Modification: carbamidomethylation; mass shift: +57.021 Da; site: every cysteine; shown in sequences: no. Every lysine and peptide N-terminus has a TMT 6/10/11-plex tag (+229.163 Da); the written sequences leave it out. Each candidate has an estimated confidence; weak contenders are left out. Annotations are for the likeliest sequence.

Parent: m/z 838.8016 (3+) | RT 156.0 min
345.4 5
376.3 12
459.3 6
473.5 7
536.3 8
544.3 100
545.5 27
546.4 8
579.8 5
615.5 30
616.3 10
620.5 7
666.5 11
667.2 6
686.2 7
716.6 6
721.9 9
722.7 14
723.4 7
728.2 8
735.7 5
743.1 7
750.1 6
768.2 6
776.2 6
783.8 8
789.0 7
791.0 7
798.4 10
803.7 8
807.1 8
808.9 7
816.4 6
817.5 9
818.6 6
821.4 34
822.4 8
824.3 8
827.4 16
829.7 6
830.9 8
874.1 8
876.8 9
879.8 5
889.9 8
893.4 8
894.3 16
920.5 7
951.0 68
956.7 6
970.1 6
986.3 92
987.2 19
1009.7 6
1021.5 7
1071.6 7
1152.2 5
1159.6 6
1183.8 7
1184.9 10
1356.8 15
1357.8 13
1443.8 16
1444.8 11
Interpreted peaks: 376.3 is y1 +K, 544.3 is y3 +PA, 615.5 is y4 +A, 1071.6 is y8, 579.8 is y9 2+ +S, 345.4 is b1 +D, 1356.8 is b10, 1443.8 is b11 +S, 722.7 is b11 2+, 951.0 is b15 2+, 986.3 is b16 2+ +A, 956.7 is y7-H2O, 894.3 is b6 or b14 2+, 545.5 is y3 M+1, 616.3 is y4 M+1, 1357.8 is b10 M+1, 1444.8 is b11 M+1
Call: DVVSYTFTDVSPVFLAPAK, 99%
Chemical formula: C113[13C]8H186N22[15N]2O33
Calculated mass: 2513.3823 Da
Bond coverage: 6 of 18
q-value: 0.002
Species: Paratrimastix pyriformis
Observed mass: 2513.383 Da

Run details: This one is from Paratrimastix pyriformis. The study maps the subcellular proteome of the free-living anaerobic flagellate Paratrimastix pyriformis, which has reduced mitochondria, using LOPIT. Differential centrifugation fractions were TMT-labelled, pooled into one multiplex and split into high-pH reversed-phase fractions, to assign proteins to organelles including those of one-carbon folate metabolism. Sample conditions: material: cells; tmt channels: differential centrifugation subcellular fractions (LOPIT). Cleavage enzyme: trypsin. The spectra come from Orbitrap Fusion, and fragmentation was by CID. Expect fragment mass errors of up to 0.5 m/z.